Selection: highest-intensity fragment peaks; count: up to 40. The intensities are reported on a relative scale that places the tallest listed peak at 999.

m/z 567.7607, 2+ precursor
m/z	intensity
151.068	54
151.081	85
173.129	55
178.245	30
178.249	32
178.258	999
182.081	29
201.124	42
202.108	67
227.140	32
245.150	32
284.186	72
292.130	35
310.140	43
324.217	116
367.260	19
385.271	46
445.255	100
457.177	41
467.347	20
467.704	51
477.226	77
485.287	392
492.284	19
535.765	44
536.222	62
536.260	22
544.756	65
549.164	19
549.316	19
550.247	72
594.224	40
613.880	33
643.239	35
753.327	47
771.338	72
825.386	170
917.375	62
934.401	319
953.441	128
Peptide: SLYKDAM(ox)QY
P(correct): 99%
Also possible: none found
Modified residues: oxidation on M7
Molecular formula: C50H75N11O17S
Calculated mass: 1133.5063 Da
Intensity explained: 34%
Bond coverage: 6 of 8
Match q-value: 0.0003
Source protein: Clathrin heavy chain 1 (CLTC, Q00610)
Position in protein: 1532-1540
Neutral mass: 1133.507 Da
What each peak is: [(173.13, "a2+"), (182.08, "y1+"), (201.12, "b2+"), (292.13, "y2-H2O+"), (310.14, "y2+"), (457.18, "y3+"), (467.70, "y7++"), (477.23, "b8++"), (492.28, "b4+"), (535.77, "p-CH4SO++"), (643.24, "y5+"), (753.33, "y6-H2O+"), (771.34, "y6+"), (825.39, "b7+"), (917.38, "y7-NH3+"), (934.40, "y7+"), (953.44, "b8+")]

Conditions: The origin of the sample is Homo sapiens. Experimental condition: material: brain tumor tissue; clinical group: medulloblastoma; extract: HLA class I immunoprecipitation (W6/32). No digest: the peptides were measured without adding a protease. Precursors were fragmented using CID; instrument: Orbitrap Fusion Lumos.